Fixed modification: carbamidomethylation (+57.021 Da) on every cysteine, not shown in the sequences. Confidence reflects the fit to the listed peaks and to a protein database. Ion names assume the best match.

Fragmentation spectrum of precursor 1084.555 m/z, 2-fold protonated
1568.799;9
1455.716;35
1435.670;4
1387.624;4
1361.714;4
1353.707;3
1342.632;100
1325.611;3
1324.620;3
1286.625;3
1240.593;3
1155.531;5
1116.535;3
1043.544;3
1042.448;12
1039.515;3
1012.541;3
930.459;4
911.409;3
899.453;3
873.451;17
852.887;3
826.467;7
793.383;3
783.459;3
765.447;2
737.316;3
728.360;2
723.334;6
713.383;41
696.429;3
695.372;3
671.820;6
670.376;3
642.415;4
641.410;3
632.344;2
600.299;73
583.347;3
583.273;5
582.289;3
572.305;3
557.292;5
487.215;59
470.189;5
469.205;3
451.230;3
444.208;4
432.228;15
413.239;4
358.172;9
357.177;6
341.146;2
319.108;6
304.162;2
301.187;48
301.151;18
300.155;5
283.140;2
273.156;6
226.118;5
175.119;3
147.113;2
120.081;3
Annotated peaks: 147.113 = y1 +K, 301.187 = y3 +PG, 432.228 = y4 +M, 632.344 = y6 +SI, 873.451 = y9 +PGS, 1116.535 = y11 +NE, 1342.632 = y13 +PE, 671.820 = y13++, 1455.716 = y14 +L, 728.360 = y14++, 1568.799 = y15 +I, 301.151 = b3 +(carb)-SGL, 358.172 = b4 +G, 487.215 = b5 +E, 600.299 = b6 +L, 713.383 = b7 +I, 826.467 = b8 +L, 1324.620 = y13-H2O, 1325.611 = y13-NH3, 283.140 = b3-H2O, 469.205 = b5-H2O, 582.289 = b6-H2O, 695.372 = b7-H2O, 273.156 = a3, 572.305 = a6, 300.155 = internal LGE, 341.146 = internal PEN, 357.177 = internal GLGE, 413.239 = internal LGEL, 470.189 = internal PENE
Top hit: (carb)-SGLGELILPENEPGSSIMPGK
How sure: 90%
Backbone bonds with an ion: 12 of 20 | Protein match: Fumarate hydratase, mitochondrial (FH, P07954) | Order not fixed by the main ion series: S1-L3, P9-E10, N11-E12, P13-S15, S16-I17, P19-G20

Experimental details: Species: Homo sapiens. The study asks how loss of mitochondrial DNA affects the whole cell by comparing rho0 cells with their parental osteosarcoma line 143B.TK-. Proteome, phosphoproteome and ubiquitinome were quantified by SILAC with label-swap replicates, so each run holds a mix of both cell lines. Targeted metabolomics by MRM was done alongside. Sample details: material: cells; strain: 143B.TK- and its rho0 derivative (mixed); method: SILAC labelling, Q Exactive; silac mix: rho0 cells versus parental 143B.TK- cells. Protein digestion was performed with trypsin. Precursors were fragmented using HCD.